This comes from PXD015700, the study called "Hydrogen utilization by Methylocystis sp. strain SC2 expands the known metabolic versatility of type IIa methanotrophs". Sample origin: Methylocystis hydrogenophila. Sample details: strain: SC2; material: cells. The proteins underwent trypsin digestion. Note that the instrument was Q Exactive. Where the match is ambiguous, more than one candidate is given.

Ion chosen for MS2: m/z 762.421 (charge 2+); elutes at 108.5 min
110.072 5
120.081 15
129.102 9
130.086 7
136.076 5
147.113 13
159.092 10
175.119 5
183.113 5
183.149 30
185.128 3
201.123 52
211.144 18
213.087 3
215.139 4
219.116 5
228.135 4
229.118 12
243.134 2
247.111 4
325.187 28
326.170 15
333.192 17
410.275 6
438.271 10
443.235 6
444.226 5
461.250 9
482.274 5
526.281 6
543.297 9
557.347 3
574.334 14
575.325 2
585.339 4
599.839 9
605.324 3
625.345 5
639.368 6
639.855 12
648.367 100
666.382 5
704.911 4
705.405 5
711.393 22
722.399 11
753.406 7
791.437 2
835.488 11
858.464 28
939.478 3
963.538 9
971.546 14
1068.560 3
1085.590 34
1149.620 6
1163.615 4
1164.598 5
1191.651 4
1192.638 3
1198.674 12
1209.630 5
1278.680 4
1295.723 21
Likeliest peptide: DLPLNLFHIQWK - firm, 99%
Mods: none
Monoisotopic mass: 1522.8296 Da
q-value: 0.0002
Protein: Proline--tRNA ligase (proS, A0ABX6EES4)
Protein positions: 127-138
Peak labels: y1 147.11; y2 333.19; y3 461.25; y4 574.33; y5 711.39; y6 858.46; y7 971.55; y8 1085.59; y8²⁺ 543.30; y9 1198.67; y9²⁺ 599.84; y10 1295.72; y10²⁺ 648.37; y11²⁺ 704.91; b2 229.12; b3 326.17; b6 666.38; b10 1191.65; y1-H2O 129.10; y1-NH3 130.09; y3-NH3 444.23; y8-NH3 1068.56; y10-NH3²⁺ 639.86; a2 201.12; internal LP-CO 183.15; internal LP 211.14; internal LN 228.14; internal PLN 325.19; internal LPLN 438.27; internal FHIQ 526.28; internal PLNLF 585.34; internal PLNLFH 722.40; imm. H 110.07; imm. F 120.08; imm. W 159.09